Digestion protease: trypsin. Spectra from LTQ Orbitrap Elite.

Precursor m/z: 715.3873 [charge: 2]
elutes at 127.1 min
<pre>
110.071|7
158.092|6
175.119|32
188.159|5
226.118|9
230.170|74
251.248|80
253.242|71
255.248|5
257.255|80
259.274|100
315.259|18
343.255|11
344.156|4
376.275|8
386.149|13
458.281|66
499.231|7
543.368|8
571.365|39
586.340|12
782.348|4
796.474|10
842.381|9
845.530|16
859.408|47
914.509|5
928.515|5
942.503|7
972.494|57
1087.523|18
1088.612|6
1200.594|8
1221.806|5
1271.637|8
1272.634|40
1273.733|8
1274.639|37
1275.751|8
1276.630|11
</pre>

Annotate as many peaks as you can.
  175.119 y1
  859.408 y7
  972.494 y8
  1087.523 y9
  343.255 b1
  458.281 b2
  571.365 b3
  796.474 b5
  158.092 y1-NH3
  344.156 y3-NH3
  842.381 y7-NH3
  315.259 a1
  543.368 a3
  386.149 int PQC[+57.0215]
  499.231 int IPQC[+57.0215]
  230.170 cleaved tag

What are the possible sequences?
[+229.1629]-IDIPQC[+57.0215]IADR (confidence 99%)